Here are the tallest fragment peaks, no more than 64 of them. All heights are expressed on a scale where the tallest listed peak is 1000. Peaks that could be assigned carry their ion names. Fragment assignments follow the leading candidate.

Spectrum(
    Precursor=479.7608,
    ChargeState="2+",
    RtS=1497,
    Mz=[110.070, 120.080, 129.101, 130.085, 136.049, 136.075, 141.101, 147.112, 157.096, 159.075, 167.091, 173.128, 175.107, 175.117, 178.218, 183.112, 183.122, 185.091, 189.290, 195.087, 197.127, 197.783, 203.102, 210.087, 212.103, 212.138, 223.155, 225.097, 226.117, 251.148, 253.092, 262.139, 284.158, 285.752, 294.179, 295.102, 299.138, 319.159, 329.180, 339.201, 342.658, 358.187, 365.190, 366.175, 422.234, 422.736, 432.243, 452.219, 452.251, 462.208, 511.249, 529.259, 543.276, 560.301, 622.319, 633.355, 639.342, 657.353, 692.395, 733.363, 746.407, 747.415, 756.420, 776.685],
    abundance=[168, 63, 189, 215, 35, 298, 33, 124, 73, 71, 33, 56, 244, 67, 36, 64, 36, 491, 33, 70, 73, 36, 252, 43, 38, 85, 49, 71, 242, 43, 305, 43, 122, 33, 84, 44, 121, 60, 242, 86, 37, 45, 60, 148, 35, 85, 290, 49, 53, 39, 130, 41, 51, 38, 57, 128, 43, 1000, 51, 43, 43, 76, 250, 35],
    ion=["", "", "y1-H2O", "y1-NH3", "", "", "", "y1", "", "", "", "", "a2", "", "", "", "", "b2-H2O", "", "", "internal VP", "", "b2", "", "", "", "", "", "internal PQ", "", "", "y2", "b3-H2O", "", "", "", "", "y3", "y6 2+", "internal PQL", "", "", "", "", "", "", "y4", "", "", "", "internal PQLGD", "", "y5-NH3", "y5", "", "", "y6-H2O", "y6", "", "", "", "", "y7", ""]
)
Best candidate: TTVPQLGDK
Posterior probability: 0.99
Mods: none | Elemental formula: C41H71N11O15 | Calculated monoisotopic mass: 957.5131 Da | Residues whose order the peaks leave open: none

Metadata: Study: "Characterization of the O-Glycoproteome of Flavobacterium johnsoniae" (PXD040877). The material is from Flavobacterium johnsoniae UW101. The sample: strain: UW101; material: soluble fraction; extract: SDS-PAGE gel bands, trypsin digest. The digestion used trypsin. Instrument | Orbitrap Fusion Lumos.